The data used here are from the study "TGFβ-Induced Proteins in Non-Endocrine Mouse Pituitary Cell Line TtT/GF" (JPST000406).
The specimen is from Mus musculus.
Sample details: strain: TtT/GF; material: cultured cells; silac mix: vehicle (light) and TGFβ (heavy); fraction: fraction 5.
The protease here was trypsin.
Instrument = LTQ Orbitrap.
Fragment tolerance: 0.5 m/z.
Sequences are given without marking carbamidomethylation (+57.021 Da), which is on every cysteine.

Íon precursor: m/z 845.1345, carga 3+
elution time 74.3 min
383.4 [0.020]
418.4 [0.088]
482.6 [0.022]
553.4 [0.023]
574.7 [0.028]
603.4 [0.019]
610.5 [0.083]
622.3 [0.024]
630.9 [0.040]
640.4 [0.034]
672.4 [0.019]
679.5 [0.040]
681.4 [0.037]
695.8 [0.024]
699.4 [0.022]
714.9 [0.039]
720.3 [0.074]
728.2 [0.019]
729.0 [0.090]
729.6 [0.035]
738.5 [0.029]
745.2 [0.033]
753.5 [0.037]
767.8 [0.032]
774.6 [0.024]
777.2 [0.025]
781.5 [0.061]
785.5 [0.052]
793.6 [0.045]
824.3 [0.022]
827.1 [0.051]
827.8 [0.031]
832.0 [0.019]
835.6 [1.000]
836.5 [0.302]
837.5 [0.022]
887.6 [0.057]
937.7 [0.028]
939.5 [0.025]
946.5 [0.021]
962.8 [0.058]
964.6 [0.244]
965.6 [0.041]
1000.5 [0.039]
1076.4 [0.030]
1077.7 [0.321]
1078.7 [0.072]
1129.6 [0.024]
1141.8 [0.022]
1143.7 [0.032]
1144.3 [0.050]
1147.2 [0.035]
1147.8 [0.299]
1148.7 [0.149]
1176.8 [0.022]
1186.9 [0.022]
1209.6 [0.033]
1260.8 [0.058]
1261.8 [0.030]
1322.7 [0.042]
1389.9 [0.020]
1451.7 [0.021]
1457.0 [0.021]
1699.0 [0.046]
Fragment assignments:
  418.4 y9++
  553.4 y5
  610.5 y6
  679.5 b13++
  681.4 y7
  729.0 b14++
  738.5 y8
  785.5 b15++
  835.6 y9
  836.5 y9 iso1
  887.6 b8
  946.5 y10-H2O
  962.8 b19++
  964.6 y10
  965.6 y10 iso1
  1076.4 b22++
  1077.7 y11
  1078.7 y11 iso1
  1141.8 b23++
  1143.7 y23++
  1176.8 y12
  1186.9 b11
  1457.0 b14
  1699.0 b16
Sequences that fit:
  LK[+6.0201]PEQLGDISVGNVLEPGAGAVMAR[+6.0201]	high
PTMs: a heavy SILAC label on K2 and a heavy SILAC label on R25
Molecular formula: C97[13C]12H185N31O35S
Theoretical neutral mass: 2532.3773 Da
Intensity explained: 62%
Backbone bonds with an ion: 13 of 24
From protein: 3-ketoacyl-CoA thiolase A, peroxisomal (Acaa1a, Q921H8)
Location: 78-102
Precursor neutral mass: 2532.382 Da